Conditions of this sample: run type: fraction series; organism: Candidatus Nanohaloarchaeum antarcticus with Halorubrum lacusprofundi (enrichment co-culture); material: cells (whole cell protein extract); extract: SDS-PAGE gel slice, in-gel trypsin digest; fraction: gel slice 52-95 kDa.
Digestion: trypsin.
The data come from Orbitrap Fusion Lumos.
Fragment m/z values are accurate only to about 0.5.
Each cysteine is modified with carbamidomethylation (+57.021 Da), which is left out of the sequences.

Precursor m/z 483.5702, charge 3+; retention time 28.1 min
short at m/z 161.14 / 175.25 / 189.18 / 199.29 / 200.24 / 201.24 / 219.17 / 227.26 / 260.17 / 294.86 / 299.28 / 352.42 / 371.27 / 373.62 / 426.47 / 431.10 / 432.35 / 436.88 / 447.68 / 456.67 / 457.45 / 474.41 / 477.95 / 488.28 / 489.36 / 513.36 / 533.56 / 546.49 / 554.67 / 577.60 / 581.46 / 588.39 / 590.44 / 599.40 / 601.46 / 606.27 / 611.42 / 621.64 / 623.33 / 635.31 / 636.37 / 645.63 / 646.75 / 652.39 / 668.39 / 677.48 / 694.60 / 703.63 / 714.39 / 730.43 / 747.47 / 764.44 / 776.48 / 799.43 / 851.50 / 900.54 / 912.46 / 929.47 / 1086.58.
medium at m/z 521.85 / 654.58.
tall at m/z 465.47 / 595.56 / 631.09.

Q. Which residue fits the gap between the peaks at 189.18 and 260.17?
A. Gap of 70.99 observed, consistent with residue mass 71.04 for alanine (A).

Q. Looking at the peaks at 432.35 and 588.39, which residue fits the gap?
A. The gap comes to 156.04. The residue that fits is arginine (R), residue mass 156.10.

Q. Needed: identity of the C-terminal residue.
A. Arginine, symbol R.

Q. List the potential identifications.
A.
  GMAFIPEDRQER (confidence 0.99)

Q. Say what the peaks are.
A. y1 = 175.25 | y3 = 432.35 | y4 = 588.39 | y7 = 929.47 | y7++ = 465.47 | y8++ = 521.85 | y9++ = 595.56 | y10++ = 631.09 | b2 = 189.18 | b3 = 260.17 | y7-NH3 = 912.46 | a2 = 161.14

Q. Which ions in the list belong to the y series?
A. y1, y3, y4, y7, y8, y9 and y10.

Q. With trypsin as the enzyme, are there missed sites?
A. Yes: after R9 (1 in all).